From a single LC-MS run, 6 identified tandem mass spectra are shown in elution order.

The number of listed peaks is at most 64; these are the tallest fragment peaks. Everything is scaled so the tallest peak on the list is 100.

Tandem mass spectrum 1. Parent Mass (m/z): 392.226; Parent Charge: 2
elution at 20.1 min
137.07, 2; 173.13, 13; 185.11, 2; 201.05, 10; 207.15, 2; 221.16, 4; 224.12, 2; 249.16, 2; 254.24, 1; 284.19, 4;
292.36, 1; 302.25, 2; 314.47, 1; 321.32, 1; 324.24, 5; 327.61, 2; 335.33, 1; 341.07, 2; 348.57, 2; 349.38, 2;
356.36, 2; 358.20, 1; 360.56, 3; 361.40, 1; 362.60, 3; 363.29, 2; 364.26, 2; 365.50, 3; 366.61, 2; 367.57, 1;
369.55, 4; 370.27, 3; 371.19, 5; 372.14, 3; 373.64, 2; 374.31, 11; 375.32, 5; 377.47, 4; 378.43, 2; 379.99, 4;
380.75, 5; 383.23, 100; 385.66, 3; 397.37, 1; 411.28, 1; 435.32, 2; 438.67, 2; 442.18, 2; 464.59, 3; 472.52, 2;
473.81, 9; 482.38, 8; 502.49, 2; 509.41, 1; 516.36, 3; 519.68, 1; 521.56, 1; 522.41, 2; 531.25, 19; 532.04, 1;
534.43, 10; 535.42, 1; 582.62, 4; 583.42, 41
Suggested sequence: SLTNNVK[+8.0142], probability 90%
Modified residues: a heavy SILAC label on K7 | Matched intensity: 51% | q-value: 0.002 | Source protein: Alanine--tRNA ligase (alaS, A6QHF9) | Order not fixed by the main ion series: S1-L2, N4-K7
Peak assignments:
- y4, 482.38
- y5 +T, 583.42
- b2 +SL, 201.05
- b3 +T, 302.25
- b3-H2O, 284.19
- a2, 173.13
- p-H2O++, 383.23

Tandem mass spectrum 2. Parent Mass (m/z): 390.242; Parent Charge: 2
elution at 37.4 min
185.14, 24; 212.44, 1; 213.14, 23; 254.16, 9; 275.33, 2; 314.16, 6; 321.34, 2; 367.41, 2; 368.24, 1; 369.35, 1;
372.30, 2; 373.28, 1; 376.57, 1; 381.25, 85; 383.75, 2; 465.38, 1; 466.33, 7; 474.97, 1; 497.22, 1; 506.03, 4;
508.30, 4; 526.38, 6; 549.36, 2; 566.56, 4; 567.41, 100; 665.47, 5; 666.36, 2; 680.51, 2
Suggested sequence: VITPDVK[+8.0142], probability 99%
Modified residues: a heavy SILAC label on K7 | Matched intensity: 89% | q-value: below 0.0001 | Source protein: Ketol-acid reductoisomerase (NADP(+)) (ilvC, A6QIQ2) | Order not fixed by the main ion series: P4-D5, V6-K7
Peak assignments:
- y2 +VK[+8.0142], 254.16
- y4 +PD, 466.33
- y5 +T, 567.41
- y6 +I, 680.51
- b2 +VI, 213.14
- b3 +T, 314.16
- b5 +PD, 526.38
- y5-H2O, 549.36
- b5-H2O, 508.30
- a2, 185.14
- p-H2O++, 381.25

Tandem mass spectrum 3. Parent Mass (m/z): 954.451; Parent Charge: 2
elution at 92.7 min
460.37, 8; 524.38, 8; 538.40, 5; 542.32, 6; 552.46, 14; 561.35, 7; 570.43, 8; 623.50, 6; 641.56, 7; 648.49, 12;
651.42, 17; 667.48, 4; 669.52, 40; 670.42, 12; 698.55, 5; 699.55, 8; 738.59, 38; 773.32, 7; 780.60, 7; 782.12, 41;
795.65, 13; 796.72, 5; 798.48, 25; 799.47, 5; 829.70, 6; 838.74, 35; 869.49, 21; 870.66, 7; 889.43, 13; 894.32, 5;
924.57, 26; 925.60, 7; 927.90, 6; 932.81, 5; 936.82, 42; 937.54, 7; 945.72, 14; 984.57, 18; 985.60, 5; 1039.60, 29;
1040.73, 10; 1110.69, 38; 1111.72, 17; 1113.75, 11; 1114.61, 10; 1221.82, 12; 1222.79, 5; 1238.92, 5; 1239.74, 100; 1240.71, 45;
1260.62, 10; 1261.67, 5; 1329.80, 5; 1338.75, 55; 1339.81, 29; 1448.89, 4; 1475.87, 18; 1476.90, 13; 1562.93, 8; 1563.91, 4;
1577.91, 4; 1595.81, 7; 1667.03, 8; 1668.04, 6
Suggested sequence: MTLSHVEADEFSTFASK[+8.0142], probability 99%
Modified residues: a heavy SILAC label on K17 | Matched intensity: 83% | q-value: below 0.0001 | Source protein: Uncharacterized protein (NWMN_0534, A0A0H3KB62) | Order not fixed by the main ion series: M1-T2, A15-K17
Peak assignments:
- y4, 460.37
- y5 +T, 561.35
- y6 +S, 648.49
- y7 +F, 795.65
- y8 +E, 924.57
- y9 +D, 1039.60
- y10 +A, 1110.69
- y11 +E, 1239.74
- y12 +V, 1338.75
- y13 +H, 1475.87
- y13++, 738.59
- y14 +S, 1562.93
- y14++, 782.12
- y15++ +L, 838.74
- b5, 570.43
- b6 +V, 669.52
- b7 +E, 798.48
- b8 +A, 869.49
- b9 +D, 984.57
- b10 +E, 1113.75
- b11 +F, 1260.62
- b13 +ST, 1448.89
- b14 +F, 1595.81
- b5-H2O, 552.46
- b6-H2O, 651.42
- b7-H2O, 780.60
- b12-H2O, 1329.80
- b14-H2O, 1577.91
- a5, 542.32
- a6, 641.56
- p-H2O++, 945.72
- b6 isotope, 670.42
- y7 isotope, 796.72
- b7 isotope, 799.47
- b8 isotope, 870.66
- y8 isotope, 925.60
- b9 isotope, 985.60
- y9 isotope, 1040.73
- y10 isotope, 1111.72
- b10 isotope, 1114.61
- y11 isotope, 1240.71
- b11 isotope, 1261.67
- y12 isotope, 1339.81
- y13 isotope, 1476.90
- y14 isotope, 1563.91

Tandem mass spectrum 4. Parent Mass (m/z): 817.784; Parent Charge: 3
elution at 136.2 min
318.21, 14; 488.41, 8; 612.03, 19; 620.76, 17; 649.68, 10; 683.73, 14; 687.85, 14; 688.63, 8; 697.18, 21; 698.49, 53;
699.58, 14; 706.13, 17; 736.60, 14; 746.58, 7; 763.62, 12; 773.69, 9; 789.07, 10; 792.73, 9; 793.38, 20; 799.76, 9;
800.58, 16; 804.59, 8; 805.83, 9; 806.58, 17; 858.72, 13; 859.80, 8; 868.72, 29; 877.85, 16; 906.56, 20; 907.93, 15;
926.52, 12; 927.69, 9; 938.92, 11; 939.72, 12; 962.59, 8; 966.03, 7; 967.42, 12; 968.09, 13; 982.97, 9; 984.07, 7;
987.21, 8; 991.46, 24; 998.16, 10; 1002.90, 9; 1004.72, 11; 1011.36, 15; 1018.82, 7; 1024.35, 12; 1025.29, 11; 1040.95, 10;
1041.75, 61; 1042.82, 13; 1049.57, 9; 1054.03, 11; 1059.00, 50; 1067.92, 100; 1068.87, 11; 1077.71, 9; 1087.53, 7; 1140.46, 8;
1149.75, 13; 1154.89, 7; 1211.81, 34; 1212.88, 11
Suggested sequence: AHTITIVGLGNYGIDDLPLGIYK[+8.0142], probability 99%
Modified residues: a heavy SILAC label on K23 | Matched intensity: 59% | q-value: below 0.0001 | Source protein: Nucleotide pyrophosphohydrolase (NWMN_0468, A0A0H3KEJ2) | Order not fixed by the main ion series: A1-I6, G10-N11, D16-L17, P18-L19, Y22-K23
Peak assignments:
- y2 +YK[+8.0142], 318.21
- y4 +GI, 488.41
- y6 +PL, 698.49
- y8 +DL, 926.52
- y9 +D, 1041.75
- y10 +I, 1154.89
- y11 +G, 1211.81
- y12++ +Y, 687.85
- y14++ +GN, 773.69
- y16++ +GL, 858.72
- y17++ +V, 907.93
- b8, 793.38
- b9 +L, 906.56
- b11 +GN, 1077.71
- b12++ +Y, 620.76
- b13++ +G, 649.68
- b14++ +I, 706.13
- b15++ +D, 763.62
- b17++ +DL, 877.85
- b19++ +PL, 982.97
- b20++ +G, 1011.36
- b21++ +I, 1067.92
- b17-H2O++, 868.72
- b21-H2O++ or b21-NH3++, 1059.00
- y6 isotope, 699.58
- y9 isotope, 1042.82
- y11 isotope, 1212.88

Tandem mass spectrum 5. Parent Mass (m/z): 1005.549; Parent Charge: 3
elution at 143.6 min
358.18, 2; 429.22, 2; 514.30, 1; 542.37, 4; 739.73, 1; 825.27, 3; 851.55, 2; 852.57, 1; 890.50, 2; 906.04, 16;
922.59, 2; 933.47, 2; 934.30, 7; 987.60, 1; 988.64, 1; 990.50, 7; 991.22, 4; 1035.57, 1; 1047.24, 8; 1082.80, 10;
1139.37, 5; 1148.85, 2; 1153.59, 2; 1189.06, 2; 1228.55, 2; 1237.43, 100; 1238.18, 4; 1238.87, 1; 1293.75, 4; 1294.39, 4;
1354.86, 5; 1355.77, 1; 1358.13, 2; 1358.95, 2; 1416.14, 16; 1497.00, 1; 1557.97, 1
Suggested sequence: AIDELPVIALLC[+57.0215]TQAVGTSTIK[+8.0142]DAEELK[+8.0142], probability 90%
Modified residues: carbamidomethylation on C12, a heavy SILAC label on K22 and a heavy SILAC label on K28 | Matched intensity: 81% | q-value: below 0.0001 | Source protein: 3-phosphoshikimate 1-carboxyvinyltransferase (aroA, A6QH15) | Order not fixed by the main ion series: A1-I2, P6-V7, C12-K28
Peak assignments:
- y17++, 934.30
- y18++ +L, 990.50
- y19++ +L, 1047.24
- y20++ +A, 1082.80
- y21++ +I, 1139.37
- y23++ +PV, 1237.43
- y23+++, 825.27
- y24++ +L, 1293.75
- y25+++ +E, 906.04
- y26++ +D, 1416.14
- b4, 429.22
- b5 +L, 542.37
- b8 +PVI, 851.55
- b9 +A, 922.59
- b11 +LL, 1148.85
- b8 isotope, 852.57

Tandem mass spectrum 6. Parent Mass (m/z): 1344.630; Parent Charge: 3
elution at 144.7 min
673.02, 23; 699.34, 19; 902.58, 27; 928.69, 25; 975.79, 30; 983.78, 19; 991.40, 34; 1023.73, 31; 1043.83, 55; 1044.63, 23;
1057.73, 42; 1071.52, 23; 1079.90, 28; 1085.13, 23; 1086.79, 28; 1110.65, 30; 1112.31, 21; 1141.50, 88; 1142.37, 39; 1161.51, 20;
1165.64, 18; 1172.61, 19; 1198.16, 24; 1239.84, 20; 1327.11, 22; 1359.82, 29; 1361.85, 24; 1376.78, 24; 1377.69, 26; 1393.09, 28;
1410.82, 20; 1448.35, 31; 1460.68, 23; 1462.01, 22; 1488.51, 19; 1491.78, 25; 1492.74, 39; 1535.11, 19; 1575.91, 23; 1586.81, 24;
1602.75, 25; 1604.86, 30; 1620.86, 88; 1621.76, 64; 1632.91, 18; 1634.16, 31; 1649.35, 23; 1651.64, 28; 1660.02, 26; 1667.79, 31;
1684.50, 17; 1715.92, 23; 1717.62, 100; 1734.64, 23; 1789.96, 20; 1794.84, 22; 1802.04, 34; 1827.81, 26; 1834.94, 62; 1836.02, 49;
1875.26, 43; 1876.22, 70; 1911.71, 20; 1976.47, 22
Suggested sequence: TAAEQVDYLEQLVDK[+8.0142]YPIITIEDGM[+15.9949]DENDWDGWK[+8.0142], probability 90%
Modified residues: a heavy SILAC label on K15, oxidation on M25 and a heavy SILAC label on K34 | Matched intensity: 36% | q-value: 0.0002 | Source protein: Enolase (eno, A6QF85) | Order not fixed by the main ion series: T1-Q11, V13-D14, K15-Y16, P17-I19, T20-I21, G24-M25, N28-D29, W30-K34
Peak assignments:
- y5, 699.34
- y7 +ND, 928.69
- y8 +E, 1057.73
- y9 +D, 1172.61
- y11 +GM[+15.9949], 1376.78
- y12 +D, 1491.78
- y13 +E, 1620.86
- y15 +TI, 1834.94
- y18++ +PII, 1079.90
- y23++, 1393.09
- b12, 1361.85
- b14 +VD, 1575.91
- b16 +K[+8.0142]Y, 1875.26
- b26++, 1488.51
- y13-H2O, 1602.75
- y14-H2O, 1715.92
- b20-H2O++, 1141.50
- y13 isotope, 1621.76
- y15 isotope, 1836.02

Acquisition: The specimen is from Staphylococcus aureus subsp. aureus str. Newman. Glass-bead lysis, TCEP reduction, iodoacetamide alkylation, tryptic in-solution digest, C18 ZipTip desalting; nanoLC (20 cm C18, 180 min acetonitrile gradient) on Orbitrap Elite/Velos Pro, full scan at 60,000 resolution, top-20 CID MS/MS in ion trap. For digestion, trypsin was used. Method used for fragmentation: CID. Fragment tolerance: 0.5 m/z.